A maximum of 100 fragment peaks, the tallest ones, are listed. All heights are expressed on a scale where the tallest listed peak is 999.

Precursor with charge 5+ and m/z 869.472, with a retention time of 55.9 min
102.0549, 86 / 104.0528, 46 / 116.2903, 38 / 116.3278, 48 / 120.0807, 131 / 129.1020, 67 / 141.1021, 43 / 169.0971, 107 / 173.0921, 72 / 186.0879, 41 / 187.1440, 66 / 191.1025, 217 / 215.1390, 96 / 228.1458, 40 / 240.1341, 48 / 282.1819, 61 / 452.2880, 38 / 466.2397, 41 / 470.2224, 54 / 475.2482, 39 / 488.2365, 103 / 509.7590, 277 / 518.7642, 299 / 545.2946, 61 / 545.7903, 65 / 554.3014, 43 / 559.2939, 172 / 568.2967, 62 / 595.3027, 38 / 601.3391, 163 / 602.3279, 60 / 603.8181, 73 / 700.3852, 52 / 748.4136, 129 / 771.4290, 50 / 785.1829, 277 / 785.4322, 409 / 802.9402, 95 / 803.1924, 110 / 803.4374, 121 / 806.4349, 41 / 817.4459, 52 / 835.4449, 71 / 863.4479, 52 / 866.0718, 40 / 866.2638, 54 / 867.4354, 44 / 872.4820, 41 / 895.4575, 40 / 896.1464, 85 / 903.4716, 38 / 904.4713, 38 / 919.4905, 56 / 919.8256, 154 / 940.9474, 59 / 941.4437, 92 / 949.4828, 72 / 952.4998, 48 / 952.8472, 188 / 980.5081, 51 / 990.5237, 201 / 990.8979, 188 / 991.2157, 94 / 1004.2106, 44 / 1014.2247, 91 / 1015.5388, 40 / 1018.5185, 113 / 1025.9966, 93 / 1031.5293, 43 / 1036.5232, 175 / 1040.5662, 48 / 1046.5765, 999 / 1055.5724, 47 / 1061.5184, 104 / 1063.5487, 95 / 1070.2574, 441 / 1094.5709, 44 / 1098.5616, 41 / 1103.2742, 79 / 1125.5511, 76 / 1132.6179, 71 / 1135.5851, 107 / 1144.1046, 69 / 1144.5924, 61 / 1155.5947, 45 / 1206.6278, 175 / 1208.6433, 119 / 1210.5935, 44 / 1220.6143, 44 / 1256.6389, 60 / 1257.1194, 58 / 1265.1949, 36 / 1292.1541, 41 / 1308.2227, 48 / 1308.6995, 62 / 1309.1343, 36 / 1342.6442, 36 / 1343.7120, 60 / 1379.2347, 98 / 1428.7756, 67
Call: ARPYLFSNSVAPAIVAASIKVLDLLEQSTEARDRVEANTK - 90%
Mods: none
Theoretical neutral mass: 4342.3285 Da
Bonds covered: 18 of 39
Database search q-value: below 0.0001
Protein match: 2-amino-3-ketobutyrate coenzyme A ligase (kbl, B2ULD3)
Position in protein: 269-308
Organism: Akkermansia muciniphila
Precursor neutral mass: 4342.324 Da
Peak assignments: 817.4459 y7 | 867.4354 y15(2+) | 980.5081 y17(2+) | 1094.5709 y19(2+) | 1144.1046 y20(2+) | 1308.2227 y23(2+) | 872.4820 y23(3+) | 1343.7120 y24(2+) | 896.1464 y24(3+) | 1379.2347 y25(2+) | 919.8256 y25(3+) | 1428.7756 y26(2+) | 952.8472 y26(3+) | 1014.2247 y28(3+) | 1046.5765 y29(3+) | 1070.2574 y30(3+) | 1103.2742 y31(3+) | 228.1458 b2 | 601.3391 b5 | 748.4136 b6 | 835.4449 b7 | 949.4828 b8 | 475.2482 b8(2+) | 1036.5232 b9 | 518.7642 b9(2+) | 1135.5851 b10 | 568.2967 b10(2+) | 1206.6278 b11 | 603.8181 b11(2+) | 129.1020 y1-H2O | 173.0921 y3-NH3(2+) | 466.2397 b8-H2O(2+) | 1018.5185 b9-H2O | 509.7590 b9-H2O(2+) | 559.2939 b10-H2O(2+) | 595.3027 b11-NH3(2+) | 785.4322 b15-NH3(2+) | 866.0718 prec-NH3(5+) | 141.1021 internal AP-CO | 169.0971 internal AP | 186.0879 internal AN | 240.1341 internal APA | 282.1819 internal PAI | 452.2880 internal PAIVA | 102.0549 immonium E | 120.0807 immonium F

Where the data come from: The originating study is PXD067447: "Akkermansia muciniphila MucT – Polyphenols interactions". Taxonomy: Akkermansia muciniphila ATCC BAA-835. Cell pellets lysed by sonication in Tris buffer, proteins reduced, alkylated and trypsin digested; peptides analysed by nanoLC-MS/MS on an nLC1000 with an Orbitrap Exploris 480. Experimental condition: strain: MucT (ATCC BAA-835); material: cells; medium: basal medium; treatment: vehicle control; time: 21 h. Digestion enzyme: trypsin. Acquisition: HCD on Orbitrap Exploris 480.